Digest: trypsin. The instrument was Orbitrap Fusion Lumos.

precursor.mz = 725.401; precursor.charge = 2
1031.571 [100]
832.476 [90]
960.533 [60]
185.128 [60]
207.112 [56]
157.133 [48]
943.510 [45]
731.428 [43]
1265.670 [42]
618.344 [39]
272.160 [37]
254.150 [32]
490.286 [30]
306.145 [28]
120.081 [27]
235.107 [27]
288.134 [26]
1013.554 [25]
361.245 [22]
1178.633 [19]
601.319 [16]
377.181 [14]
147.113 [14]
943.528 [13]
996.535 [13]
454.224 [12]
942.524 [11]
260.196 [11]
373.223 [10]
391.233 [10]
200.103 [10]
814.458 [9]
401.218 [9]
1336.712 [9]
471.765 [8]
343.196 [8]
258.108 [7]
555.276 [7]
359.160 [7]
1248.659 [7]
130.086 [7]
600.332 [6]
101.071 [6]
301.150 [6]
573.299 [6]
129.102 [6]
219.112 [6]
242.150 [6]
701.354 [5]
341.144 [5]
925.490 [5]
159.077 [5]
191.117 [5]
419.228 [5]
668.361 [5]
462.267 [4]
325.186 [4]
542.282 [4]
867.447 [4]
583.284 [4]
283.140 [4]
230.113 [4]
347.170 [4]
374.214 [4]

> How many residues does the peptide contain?
13 residues in total.

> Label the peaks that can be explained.
| m/z | ion |
|---|---|
| 147.113 | y1 +K |
| 260.196 | y2 +L |
| 361.245 | y3 +T |
| 490.286 | y4 +E |
| 618.344 | y5 +Q |
| 731.428 | y6 +L |
| 832.476 | y7 +T |
| 1031.571 | y9 +AQ |
| 1178.633 | y10 +F |
| 1265.670 | y11 +S |
| 1336.712 | y12 +A |
| 185.128 | b2 +LA |
| 272.160 | b3 +S |
| 419.228 | b4 +F |
| 129.102 | y1-H2O |
| 130.086 | y1-NH3 |
| 600.332 | y5-H2O |
| 601.319 | y5-NH3 |
| 942.524 | y8-H2O |
| 943.510 | y8-NH3 |
| 471.765 | y8-H2O++ |
| 1013.554 | y9-H2O |
| 254.150 | b3-H2O |
| 401.218 | b4-H2O |
| 701.354 | b7-H2O |
| 157.133 | a2 |
| 391.233 | a4 |
| 159.077 | int AS |
| 191.117 | int FA-CO |
| 200.103 | int AQ |
| 207.112 | int SF-CO |
| 219.112 | int FA |
| 230.113 | int QT |
| 235.107 | int SF |
| 242.150 | int LQ |
| 258.108 | int QE |
| 283.140 | int AQT-H2O |
| 288.134 | int ASF-H2O |
| 301.150 | int AQT |
| 306.145 | int ASF |
| 325.186 | int QTL-H2O |
| 343.196 | int QTL |
| 347.170 | int FAQ |
| 377.181 | int ASFA |
| 101.071 | imm(Q) |
| 120.081 | imm(F) |

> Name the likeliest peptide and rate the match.
LASFAQTLQETLK - 0.99